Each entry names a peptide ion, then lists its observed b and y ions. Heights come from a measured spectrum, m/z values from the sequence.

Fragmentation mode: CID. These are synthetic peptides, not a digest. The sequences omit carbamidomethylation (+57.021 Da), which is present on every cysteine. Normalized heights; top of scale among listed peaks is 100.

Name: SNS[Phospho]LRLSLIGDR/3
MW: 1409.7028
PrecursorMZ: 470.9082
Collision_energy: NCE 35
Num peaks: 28
175.119 12 y1
202.082 10 b2
230.629 13 y4++
287.171 6 y5++
290.146 4 y2
319.637 5 b5++
330.687 3 y6++
347.167 100 y3
369.081 4 b3
376.179 5 b6++
387.229 3 y7++
419.695 10 b7++
460.251 71 y4
465.280 10 y8++
476.237 4 b8++
521.822 13 y9++
532.779 11 b9++
561.289 2 b10++
573.336 21 y5
605.321 28 y10++
618.803 3 b11++
638.266 6 b5
660.367 10 y6
662.343 5 y11++
751.350 5 b6
773.452 3 y7
838.382 4 b7
951.466 11 b8

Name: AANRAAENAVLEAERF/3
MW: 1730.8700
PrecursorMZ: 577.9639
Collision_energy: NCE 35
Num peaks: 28
166.086 2 y1
242.635 2 b5++
322.187 3 y2
382.701 9 y6++
399.696 1 b8++
413.226 3 b4
432.235 4 y7++
435.215 18 b9++
451.230 12 y3
467.753 2 y8++
484.749 44 b10++
522.267 17 y4
524.775 3 y9++
541.291 28 b11++
555.300 4 b6
605.812 24 b12++
624.815 1 y11++
641.331 18 b13++
651.310 23 y5
660.333 3 y12++
684.342 2 b7
705.852 7 b14++
764.394 26 y6
783.903 100 b15++
798.385 1 b8
863.462 3 y7
869.422 7 b9
968.491 8 b10

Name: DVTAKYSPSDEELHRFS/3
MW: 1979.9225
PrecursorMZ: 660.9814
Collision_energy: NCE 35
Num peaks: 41
215.103 8 b2
253.118 4 y2
273.643 14 y4++
316.150 8 b3
330.185 8 y5++
383.193 2 b7++
387.187 6 b4
394.706 4 y6++
409.219 40 y3
459.227 23 y7++
515.282 3 b5
516.741 5 y8++
532.748 16 b10++
546.278 74 y4
560.257 3 y9++
597.270 6 b11++
608.783 31 y10++
652.299 24 y11++
678.346 11 b6
718.333 3 b13++
733.831 87 y12++
765.378 16 b7
786.862 20 b14++
788.405 29 y6
797.878 64 y13++
833.397 50 y14++
862.430 1 b8
864.913 31 b15++
883.921 100 y15++
917.448 12 y7
938.447 2 b16++
949.463 4 b9
1032.474 5 y8
1064.490 17 b10
1119.506 3 y9
1193.532 5 b11
1216.559 7 y10
1303.591 3 y11
1322.575 9 b12
1435.659 4 b13
1466.655 2 y12

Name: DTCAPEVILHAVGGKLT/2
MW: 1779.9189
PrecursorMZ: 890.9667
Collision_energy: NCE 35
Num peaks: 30
361.245 2 y3
377.113 6 b3
418.266 3 y4
448.150 9 b4
475.287 15 y5
554.348 2 y11++
574.356 8 y6
645.393 14 y7
667.396 22 y13++
674.245 2 b6
702.914 10 y14++
710.848 4 b14++
773.313 13 b7
774.896 12 b15++
782.452 35 y8
831.438 100 b16++
833.453 25 y16++
895.536 3 y9
999.482 7 b9
1008.620 18 y10
1107.688 8 y11
1136.541 12 b10
1207.578 15 b11
1236.731 3 y12
1306.646 44 b12
1333.784 64 y13
1363.667 10 b13
1404.821 7 y14
1420.689 7 b14
1548.784 2 b15

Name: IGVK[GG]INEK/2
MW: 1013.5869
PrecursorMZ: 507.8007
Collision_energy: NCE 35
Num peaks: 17
147.113 2 y1
171.113 5 b2
270.181 5 b3
276.155 7 y2
373.214 15 y5++
390.198 26 y3
422.748 61 y6++
434.748 2 b7++
451.259 100 y7++
503.282 3 y4
512.319 5 b4
625.403 17 b5
739.446 6 b6
745.420 51 y5
844.489 13 y6
868.489 11 b7
901.510 29 y7

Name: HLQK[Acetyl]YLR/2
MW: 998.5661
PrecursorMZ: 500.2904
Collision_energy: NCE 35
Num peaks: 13
175.119 4 y1
251.150 41 b2
288.203 3 y2
356.692 1 b5++
379.209 2 b3
431.761 6 y6++
451.266 6 y3
549.314 4 b4
621.372 18 y4
712.378 4 b5
749.430 100 y5
825.462 7 b6
862.515 33 y6

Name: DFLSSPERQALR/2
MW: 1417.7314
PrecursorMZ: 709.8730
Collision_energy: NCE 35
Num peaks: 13
263.103 3 b2
376.187 1 b3
435.251 1 y7++
463.219 1 b4
478.767 2 y8++
487.299 3 y4
522.283 2 y9++
578.825 2 y10++
643.400 9 y5
652.359 100 y11++
932.447 2 b8
1131.543 1 b10
1244.627 8 b11

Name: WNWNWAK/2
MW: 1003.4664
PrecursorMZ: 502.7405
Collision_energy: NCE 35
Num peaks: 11
147.113 5 y1
218.150 14 y2
301.130 31 b2
404.229 10 y3
487.209 13 b3
518.272 21 y4
601.252 3 b4
704.352 100 y5
787.331 4 b5
818.394 18 y6
858.368 16 b6